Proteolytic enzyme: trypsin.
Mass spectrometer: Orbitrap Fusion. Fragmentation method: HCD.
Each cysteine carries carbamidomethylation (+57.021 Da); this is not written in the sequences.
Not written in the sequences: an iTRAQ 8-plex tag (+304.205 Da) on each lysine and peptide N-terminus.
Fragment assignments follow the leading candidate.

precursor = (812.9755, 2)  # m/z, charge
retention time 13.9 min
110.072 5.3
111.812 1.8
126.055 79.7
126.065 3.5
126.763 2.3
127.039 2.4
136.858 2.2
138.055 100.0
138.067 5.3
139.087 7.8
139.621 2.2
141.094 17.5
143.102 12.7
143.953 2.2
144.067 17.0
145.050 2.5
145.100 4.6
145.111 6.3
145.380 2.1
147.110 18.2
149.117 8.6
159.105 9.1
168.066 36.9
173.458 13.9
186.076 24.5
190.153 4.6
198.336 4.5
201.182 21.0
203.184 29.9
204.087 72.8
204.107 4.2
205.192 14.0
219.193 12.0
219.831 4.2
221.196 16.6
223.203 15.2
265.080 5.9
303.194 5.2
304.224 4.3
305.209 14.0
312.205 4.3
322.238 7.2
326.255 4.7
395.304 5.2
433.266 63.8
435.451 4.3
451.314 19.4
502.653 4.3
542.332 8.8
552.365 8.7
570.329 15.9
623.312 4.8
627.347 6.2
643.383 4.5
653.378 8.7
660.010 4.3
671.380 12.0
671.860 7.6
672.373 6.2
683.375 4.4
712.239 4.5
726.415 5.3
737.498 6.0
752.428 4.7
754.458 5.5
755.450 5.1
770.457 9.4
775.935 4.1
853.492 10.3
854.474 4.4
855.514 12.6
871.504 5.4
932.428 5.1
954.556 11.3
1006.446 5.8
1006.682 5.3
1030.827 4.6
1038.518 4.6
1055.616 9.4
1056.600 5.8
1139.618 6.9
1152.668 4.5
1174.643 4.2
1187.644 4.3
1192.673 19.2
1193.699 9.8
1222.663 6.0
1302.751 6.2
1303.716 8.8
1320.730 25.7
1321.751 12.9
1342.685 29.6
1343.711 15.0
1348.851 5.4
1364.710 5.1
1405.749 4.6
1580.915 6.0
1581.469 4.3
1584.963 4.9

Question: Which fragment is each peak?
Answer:
imm. H: 110.072
b1: 433.266
y1: 451.314
a2: 542.332
y2: 552.365
b2: 570.329
a3: 643.383
b3-H2O: 653.378
b3: 671.380
b4-H2O: 752.428
y4: 754.458
b4: 770.457
b5-H2O: 853.492
b5-NH3: 854.474
y5: 855.514
b5: 871.504
y7: 1055.616
b8: 1174.643
y8: 1192.673

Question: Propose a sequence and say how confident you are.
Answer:
1. QHTVTTTTK - high, 99%

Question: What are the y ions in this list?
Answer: y1, y2, y4, y5, y7 and y8.